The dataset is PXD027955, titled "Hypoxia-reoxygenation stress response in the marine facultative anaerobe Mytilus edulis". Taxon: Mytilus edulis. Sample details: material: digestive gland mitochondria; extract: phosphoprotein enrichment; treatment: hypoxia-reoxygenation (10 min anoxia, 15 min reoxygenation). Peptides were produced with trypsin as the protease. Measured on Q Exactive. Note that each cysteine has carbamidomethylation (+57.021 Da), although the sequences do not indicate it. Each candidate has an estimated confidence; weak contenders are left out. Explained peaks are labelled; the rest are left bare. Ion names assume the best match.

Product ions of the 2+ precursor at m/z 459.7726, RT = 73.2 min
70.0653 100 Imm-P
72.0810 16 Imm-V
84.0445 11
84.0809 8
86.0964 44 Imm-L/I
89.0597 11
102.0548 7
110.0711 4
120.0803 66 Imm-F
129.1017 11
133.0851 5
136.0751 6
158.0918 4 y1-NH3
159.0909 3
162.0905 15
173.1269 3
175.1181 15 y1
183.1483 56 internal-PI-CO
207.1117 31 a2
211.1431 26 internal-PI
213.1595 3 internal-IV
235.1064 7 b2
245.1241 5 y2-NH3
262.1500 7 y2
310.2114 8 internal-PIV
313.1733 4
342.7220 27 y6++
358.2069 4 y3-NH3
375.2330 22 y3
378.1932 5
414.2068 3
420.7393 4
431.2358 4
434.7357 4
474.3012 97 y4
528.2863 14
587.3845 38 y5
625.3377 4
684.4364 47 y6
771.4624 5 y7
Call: FSPIVLSR 0.99
Monoisotopic mass: 917.5335 Da
Precursor error: -3.1 ppm
Intensity explained: 83%
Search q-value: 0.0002
Protein match: PCME (MEDL_7284, A0A8S3QC97)
Organism: Mytilus edulis
Measured neutral mass: 917.531 Da